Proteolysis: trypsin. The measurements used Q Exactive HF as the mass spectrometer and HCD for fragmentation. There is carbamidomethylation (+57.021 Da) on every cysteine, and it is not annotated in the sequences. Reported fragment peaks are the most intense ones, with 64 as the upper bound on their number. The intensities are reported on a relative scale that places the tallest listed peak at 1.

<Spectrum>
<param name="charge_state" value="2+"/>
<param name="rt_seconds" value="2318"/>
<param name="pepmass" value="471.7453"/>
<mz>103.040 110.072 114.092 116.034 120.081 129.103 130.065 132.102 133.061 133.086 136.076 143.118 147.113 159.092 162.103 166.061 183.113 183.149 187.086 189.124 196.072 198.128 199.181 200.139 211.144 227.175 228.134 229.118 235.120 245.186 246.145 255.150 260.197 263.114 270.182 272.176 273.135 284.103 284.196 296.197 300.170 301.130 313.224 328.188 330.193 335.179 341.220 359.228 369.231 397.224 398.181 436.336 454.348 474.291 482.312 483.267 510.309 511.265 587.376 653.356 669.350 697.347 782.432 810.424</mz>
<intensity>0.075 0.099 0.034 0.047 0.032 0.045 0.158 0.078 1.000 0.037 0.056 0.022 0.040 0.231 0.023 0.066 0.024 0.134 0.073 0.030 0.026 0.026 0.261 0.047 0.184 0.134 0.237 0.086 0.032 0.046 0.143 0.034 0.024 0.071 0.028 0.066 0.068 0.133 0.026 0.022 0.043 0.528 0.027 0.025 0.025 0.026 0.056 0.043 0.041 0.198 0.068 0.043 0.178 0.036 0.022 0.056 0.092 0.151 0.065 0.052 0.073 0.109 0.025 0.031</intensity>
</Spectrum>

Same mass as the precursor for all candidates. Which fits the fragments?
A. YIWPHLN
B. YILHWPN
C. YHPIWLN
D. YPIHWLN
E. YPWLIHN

Answer C: YHPIWLN. Compare the matched b and y ions: 4 for A, 2 for B, 7 for C, 5 for D and 2 for E.

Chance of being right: 95%
Marked peaks: 133.061 = y1, 246.145 = y2, 301.130 = b2, 398.181 = b3, 511.265 = b4, 697.347 = b5, 810.424 = b6, 116.034 = y1-NH3, 228.134 = y2-H2O, 229.118 = y2-NH3, 273.135 = a2, 669.350 = a5, 782.432 = a6, 183.149 = PI-CO internal, 211.144 = PI internal, 235.120 = HP internal, 272.176 = IW-CO internal, 300.170 = IW internal, 397.224 = PIW internal, 510.309 = PIWL internal, 110.072 = immonium H, 136.076 = immonium Y, 159.092 = immonium W